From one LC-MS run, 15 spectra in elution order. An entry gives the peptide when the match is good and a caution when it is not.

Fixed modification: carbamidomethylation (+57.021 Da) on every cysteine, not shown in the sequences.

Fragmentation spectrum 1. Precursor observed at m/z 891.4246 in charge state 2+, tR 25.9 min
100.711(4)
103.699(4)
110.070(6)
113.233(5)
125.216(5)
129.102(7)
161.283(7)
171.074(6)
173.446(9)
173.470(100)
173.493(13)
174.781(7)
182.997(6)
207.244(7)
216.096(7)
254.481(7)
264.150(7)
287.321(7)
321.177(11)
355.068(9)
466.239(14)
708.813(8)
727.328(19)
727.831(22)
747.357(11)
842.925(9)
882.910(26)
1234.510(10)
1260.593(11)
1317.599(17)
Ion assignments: 321.177 y3, 727.328 y14(2+), 216.096 b2, 466.239 b4, 129.102 y1-H2O, 882.910 prec-NH3(2+), 110.070 imm. H, 727.831 y14(2+) M+1
Peptide matches:
1. NTIHGHGNSISDLDSSK (90%)
Monoisotopic mass: 1780.8340 Da; Residues whose order the peaks leave open: N1-T2, G5-D14, S15-K17

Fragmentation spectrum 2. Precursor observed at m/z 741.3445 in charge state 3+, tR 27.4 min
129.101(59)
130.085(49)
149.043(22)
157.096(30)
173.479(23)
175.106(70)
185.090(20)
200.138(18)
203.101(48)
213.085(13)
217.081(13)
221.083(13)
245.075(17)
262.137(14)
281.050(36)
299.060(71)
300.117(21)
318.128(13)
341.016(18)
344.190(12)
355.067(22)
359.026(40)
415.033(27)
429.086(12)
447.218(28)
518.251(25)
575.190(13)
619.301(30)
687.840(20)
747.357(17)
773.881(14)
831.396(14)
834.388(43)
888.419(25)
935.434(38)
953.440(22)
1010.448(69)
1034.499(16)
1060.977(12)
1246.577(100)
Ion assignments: 262.137 y2, 447.218 y4, 518.251 y5, 619.301 y6, 747.357 y7, 834.388 y8, 935.434 y9, 1034.499 y10, 1246.577 y12, 687.840 y13(2+), 773.881 y15(2+), 831.396 y16(2+), 888.419 y17(2+), 1010.448 y19(2+), 1060.977 y20(2+), 203.101 b2, 318.128 b3, 129.101 y1-H2O, 130.085 y1-NH3, 185.090 b2-H2O, 300.117 b3-H2O, 175.106 a2, 200.138 int AK, 213.085 int PD, 217.081 int TD, 245.075 int DE
Peptide matches:
1. TTDENDTAKPDVTSQTAGQDK (90%)
Monoisotopic mass: 2220.9982 Da; Residues whose order the peaks leave open: T7-A8, P10-D11, G18-Q19, D20-K21

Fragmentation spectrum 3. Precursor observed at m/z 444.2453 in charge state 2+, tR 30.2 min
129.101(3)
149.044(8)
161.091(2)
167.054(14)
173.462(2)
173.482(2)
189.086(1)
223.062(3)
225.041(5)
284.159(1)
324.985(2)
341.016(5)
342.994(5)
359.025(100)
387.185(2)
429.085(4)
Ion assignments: 387.185 b3, 129.101 y1-H2O
Peptide matches:
1. KEEEKPK (60%)

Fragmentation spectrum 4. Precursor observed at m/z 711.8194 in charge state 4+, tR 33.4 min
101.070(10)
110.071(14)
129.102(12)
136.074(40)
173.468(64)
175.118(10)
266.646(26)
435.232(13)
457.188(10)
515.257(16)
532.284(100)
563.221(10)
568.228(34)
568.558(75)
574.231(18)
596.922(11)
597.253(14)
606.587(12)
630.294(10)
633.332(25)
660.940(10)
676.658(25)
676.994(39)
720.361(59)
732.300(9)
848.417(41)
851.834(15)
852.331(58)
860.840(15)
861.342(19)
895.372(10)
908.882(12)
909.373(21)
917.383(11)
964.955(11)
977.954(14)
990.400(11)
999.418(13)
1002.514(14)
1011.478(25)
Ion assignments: 175.118 y1, 435.232 y3, 532.284 y4, 266.646 y4(2+), 633.332 y5, 720.361 y6, 848.417 y7, 1011.478 y8, 860.840 b15(2+), 574.231 b15(3+), 917.383 b16(2+), 515.257 y4-NH3, 851.834 b15-H2O(2+), 852.331 b15-NH3(2+), 990.400 b17-NH3(2+), 101.070 a1, 110.071 imm. H, 136.074 imm. Y, 861.342 b15(2+) M+1
Peptide matches:
1. QATAHCPNSHSYHNDIYQSTPPYR (90%)
Monoisotopic mass: 2843.2470 Da; Organism: Labeo rohita; Residues whose order the peaks leave open: Q1-D15, P22-Y23

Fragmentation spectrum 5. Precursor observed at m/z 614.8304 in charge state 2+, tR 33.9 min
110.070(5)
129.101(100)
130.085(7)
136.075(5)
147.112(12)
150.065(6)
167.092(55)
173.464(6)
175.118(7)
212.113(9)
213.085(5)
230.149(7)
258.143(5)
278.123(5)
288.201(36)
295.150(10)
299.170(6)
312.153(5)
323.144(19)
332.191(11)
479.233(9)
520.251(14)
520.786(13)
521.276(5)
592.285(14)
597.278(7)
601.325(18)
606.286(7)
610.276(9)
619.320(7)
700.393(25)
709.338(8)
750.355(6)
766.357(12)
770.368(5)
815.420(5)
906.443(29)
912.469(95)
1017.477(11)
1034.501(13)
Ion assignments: 175.118 y1, 288.201 y2, 601.325 y5, 700.393 y6, 815.420 y7, 912.469 y8, 520.786 y9(2+), 299.170 b3-H2O, 312.153 int PDV
Peptide matches:
1. STKPDVPTDLR (99%)
Monoisotopic mass: 1227.6459 Da; Residues whose order the peaks leave open: S1-T2, P7-D9

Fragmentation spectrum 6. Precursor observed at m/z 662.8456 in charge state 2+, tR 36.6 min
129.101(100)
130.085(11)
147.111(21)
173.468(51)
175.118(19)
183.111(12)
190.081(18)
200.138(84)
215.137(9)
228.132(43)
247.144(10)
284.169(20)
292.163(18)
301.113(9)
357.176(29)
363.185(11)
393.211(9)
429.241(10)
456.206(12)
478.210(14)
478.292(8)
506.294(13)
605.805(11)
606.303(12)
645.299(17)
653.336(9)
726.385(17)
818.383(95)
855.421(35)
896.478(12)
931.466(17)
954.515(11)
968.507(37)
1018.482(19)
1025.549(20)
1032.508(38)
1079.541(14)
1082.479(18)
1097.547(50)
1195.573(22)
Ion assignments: 147.111 y1, 284.169 y2, 726.385 y6, 855.421 y7, 968.507 y8, 1097.547 y9, 228.132 b2, 357.176 b3, 129.101 y1-H2O, 130.085 y1-NH3, 1079.541 y9-H2O, 200.138 a2
Peptide matches:
1. NLELENQSLHK (99%)
Monoisotopic mass: 1323.6783 Da; Residues whose order the peaks leave open: N1-L2, N6-L9

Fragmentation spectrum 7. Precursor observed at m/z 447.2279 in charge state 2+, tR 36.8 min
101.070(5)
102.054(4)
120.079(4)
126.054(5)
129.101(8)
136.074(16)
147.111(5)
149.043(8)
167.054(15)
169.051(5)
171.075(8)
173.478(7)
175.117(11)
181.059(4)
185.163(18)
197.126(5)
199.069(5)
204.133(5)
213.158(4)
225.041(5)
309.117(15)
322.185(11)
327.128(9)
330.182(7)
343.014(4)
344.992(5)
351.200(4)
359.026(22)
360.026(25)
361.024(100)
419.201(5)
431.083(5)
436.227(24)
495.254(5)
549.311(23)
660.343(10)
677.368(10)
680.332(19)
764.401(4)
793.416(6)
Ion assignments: 175.117 y1, 322.185 y2, 436.227 y3, 549.311 y4, 677.368 y5, 764.401 y6, 419.201 y3-NH3, 660.343 y5-NH3, 199.069 b2-H2O, 327.128 b3-H2O, 102.054 a1, 101.070 imm. Q, 120.079 imm. F
Peptide matches:
1. ESQLNFR (99%)
Monoisotopic mass: 892.4403 Da; Residues whose order the peaks leave open: none

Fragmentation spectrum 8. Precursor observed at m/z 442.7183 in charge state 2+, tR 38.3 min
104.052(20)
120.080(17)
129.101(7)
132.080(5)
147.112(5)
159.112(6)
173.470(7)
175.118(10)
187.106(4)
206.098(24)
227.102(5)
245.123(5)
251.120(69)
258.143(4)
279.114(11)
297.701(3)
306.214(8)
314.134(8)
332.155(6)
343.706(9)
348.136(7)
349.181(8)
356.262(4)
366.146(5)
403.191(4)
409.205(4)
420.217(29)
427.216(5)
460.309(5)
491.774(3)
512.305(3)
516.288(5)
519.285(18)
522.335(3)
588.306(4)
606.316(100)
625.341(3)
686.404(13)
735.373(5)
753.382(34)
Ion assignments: 175.118 y1, 349.181 y3, 420.217 y4, 519.285 y5, 606.316 y6, 753.382 y7, 279.114 b2, 366.146 b3, 245.123 y2-NH3, 332.155 y3-NH3, 403.191 y4-NH3, 588.306 y6-H2O, 735.373 y7-H2O, 348.136 b3-H2O, 251.120 a2, 159.112 int SV-CO, 187.106 int SV, 258.143 int SVA, 104.052 imm. M, 120.080 imm. F
Peptide matches:
1. MFSVASSR (99%)
Monoisotopic mass: 883.4222 Da; Organism: Labeo rohita; Residues whose order the peaks leave open: none

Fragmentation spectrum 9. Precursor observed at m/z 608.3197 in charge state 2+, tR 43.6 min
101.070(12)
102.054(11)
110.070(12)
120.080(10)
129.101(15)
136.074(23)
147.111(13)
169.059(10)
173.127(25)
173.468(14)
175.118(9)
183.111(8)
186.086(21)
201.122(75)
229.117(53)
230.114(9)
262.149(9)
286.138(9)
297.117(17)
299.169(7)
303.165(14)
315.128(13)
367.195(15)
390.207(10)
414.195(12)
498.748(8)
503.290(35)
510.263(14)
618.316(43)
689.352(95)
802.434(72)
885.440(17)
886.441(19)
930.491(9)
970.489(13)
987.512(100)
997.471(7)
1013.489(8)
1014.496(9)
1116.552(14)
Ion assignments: 175.118 y1, 262.149 y2, 390.207 y3, 503.290 y4, 618.316 y5, 689.352 y6, 802.434 y7, 930.491 y8, 987.512 y9, 1116.552 y10, 229.117 b2, 286.138 b3, 414.195 b4, 970.489 y9-NH3, 201.122 a2, 186.086 int GQ, 297.117 int EGQ-H2O, 299.169 int GQL, 315.128 int EGQ, 101.070 imm. Q, 102.054 imm. E
Peptide matches:
1. VEGQLADLQSR (99%)
Monoisotopic mass: 1214.6255 Da; Organism: Labeo rohita; Residues whose order the peaks leave open: none

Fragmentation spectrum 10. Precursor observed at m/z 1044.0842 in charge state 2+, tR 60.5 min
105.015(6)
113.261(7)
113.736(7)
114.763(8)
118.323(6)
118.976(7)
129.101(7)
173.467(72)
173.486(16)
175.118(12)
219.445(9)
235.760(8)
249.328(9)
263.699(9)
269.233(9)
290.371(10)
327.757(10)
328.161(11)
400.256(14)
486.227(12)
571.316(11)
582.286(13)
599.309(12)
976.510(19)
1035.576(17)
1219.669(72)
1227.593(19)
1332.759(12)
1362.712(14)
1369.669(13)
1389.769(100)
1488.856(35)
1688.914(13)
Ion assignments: 400.256 y4, 1219.669 y11, 1332.759 y12, 1389.769 y13, 1488.856 y14, 328.161 b3, 486.227 b5, 599.309 b6, 129.101 y1-H2O, 582.286 b6-NH3, 571.316 a6, 1035.576 prec-NH3(2+)
Peptide matches:
1. VNNASLVGIGYTQTLRPGVK (90%)
Monoisotopic mass: 2086.1535 Da; Residues whose order the peaks leave open: V1-N3, A4-S5, G10-R16, P17-K20

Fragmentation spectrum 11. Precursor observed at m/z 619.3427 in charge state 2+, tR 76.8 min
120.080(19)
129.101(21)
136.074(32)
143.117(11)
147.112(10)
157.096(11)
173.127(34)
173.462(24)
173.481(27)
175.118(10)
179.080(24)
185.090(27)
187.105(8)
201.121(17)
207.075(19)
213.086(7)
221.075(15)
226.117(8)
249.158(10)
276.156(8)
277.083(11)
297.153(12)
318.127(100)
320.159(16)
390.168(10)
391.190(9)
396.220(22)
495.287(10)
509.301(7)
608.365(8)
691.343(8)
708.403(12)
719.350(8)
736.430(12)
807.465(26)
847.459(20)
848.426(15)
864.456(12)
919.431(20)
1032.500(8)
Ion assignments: 221.075 y2, 318.127 y3, 396.220 b4, 495.287 b5, 736.430 b7, 807.465 b8, 297.153 int PQA, 509.301 int PQAVL
Peptide matches:
1. VPQAVLQALPSD (99%)
Monoisotopic mass: 1236.6714 Da; Residues whose order the peaks leave open: V1-A4, L6-Q7, S11-D12

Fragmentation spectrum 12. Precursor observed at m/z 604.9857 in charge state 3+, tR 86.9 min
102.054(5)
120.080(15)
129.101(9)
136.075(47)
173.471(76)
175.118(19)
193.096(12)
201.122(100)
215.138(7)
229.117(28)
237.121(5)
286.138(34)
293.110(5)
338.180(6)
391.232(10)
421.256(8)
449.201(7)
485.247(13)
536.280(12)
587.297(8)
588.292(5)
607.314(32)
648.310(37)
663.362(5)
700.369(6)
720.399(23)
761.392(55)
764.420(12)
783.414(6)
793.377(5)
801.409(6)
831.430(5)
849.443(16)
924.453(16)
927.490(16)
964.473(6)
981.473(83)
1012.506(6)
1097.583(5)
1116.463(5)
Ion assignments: 175.118 y1, 421.256 y3, 536.280 y4, 607.314 y5, 720.399 y6, 849.443 y7, 1012.506 y8, 587.297 b5, 831.430 y7-H2O, 783.414 b7-H2O, 102.054 imm. E, 120.080 imm. F, 136.075 imm. Y
Peptide matches:
1. TKEDILTYEIADVFR (99%)
Monoisotopic mass: 1811.9305 Da; Organism: Labeo rohita; Residues whose order the peaks leave open: T1-I5, L6-T7, V13-F14
Likely interfering peptide: DLGYLYFYR (2+), giving 229.117 b2, 286.138 b3, 338.180 y2, 449.201 b4, 485.247 y3, 648.310 y4, 761.392 y5, 924.453 y6, 981.473 y7

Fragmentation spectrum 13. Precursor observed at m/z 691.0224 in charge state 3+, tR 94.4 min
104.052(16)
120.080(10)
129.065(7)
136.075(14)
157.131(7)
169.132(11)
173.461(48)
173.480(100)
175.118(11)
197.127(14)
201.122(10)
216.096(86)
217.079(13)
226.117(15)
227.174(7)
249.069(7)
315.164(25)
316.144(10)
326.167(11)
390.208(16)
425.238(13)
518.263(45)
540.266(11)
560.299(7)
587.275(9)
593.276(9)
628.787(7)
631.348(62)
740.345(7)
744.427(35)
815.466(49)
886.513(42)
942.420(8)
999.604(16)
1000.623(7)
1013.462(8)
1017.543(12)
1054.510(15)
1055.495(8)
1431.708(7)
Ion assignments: 175.118 y1, 390.208 y3, 518.263 y4, 631.348 y5, 744.427 y6, 815.466 y7, 886.513 y8, 1017.543 y9, 1431.708 y13, 216.096 b2, 315.164 b3, 169.132 int VP-CO, 197.127 int VP, 227.174 int IL, 326.167 int PVE, 425.238 int VPVE, 540.266 int PVEVD, 104.052 imm. M
Peptide matches:
1. TNVPVEVDAEMAAILQNTR (99%)
Monoisotopic mass: 2070.0416 Da; Residues whose order the peaks leave open: T1-N2, P4-E6, V7-E10, N17-T18

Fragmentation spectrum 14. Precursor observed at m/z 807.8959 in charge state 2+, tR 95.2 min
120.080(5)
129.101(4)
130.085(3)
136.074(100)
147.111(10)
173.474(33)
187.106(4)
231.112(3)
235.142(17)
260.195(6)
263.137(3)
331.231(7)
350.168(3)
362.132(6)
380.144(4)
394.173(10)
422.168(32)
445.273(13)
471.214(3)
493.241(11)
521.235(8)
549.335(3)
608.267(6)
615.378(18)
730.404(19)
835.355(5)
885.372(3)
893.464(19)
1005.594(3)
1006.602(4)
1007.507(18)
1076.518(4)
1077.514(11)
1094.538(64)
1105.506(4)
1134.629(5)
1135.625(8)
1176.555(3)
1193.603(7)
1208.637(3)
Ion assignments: 147.111 y1, 260.195 y2, 331.231 y3, 445.273 y4, 615.378 y6, 730.404 y7, 893.464 y8, 1007.507 y9, 1094.538 y10, 1193.603 y11, 422.168 b3, 521.235 b4, 608.267 b5, 885.372 b7, 129.101 y1-H2O, 130.085 y1-NH3, 1076.518 y10-H2O, 1077.514 y10-NH3, 231.112 a2, 394.173 a3, 493.241 a4, 187.106 int VS, 235.142 int YV-CO, 263.137 int YV, 350.168 int YVS, 120.080 imm. F, 136.074 imm. Y
Peptide matches:
1. [Gln->pyro-Glu]-QFYVSNYDGLNALK (99%)
Monoisotopic mass: 1613.7726 Da; Organism: Labeo rohita; Residues whose order the peaks leave open: Q1-Y3, G9-L10
Likely interfering peptide: ESYVETELIFALAK (2+), giving 380.144 b3, 549.335 y5, 1005.594 y9, 1134.629 y10

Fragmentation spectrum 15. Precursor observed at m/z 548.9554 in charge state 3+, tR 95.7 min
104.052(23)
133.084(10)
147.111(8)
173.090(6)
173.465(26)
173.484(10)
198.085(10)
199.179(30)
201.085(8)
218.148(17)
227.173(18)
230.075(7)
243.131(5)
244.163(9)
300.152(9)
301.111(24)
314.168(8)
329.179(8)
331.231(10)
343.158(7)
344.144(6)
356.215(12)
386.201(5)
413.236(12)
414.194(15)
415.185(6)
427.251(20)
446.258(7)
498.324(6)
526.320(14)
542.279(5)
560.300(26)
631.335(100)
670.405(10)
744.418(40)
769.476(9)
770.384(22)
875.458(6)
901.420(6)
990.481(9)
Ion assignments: 147.111 y1, 218.148 y2, 331.231 y3, 446.258 y4, 560.300 y5, 631.335 y6, 744.418 y7, 875.458 y8, 990.481 y9, 227.173 b2, 356.215 b3, 427.251 b4, 526.320 b5, 770.384 b7, 901.420 b8, 199.179 a2, 498.324 a5, 173.090 int EA-CO, 201.085 int EA, 230.075 int ND, 243.131 int LE, 300.152 int EAV, 301.111 int AND, 314.168 int LEA, 343.158 int NDI, 344.144 int VED, 413.236 int LEAV, 414.194 int LAND, 104.052 imm. M
Peptide matches:
1. LLEAVEDMLANDIAK (99%)
Monoisotopic mass: 1643.8440 Da; Residues whose order the peaks leave open: none

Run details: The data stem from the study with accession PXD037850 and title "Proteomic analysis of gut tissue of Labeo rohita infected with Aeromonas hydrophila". Organism of origin: Labeo rohita. Proteolysis was carried out with trypsin. Fragmentation was carried out by HCD, with Orbitrap Fusion as the instrument.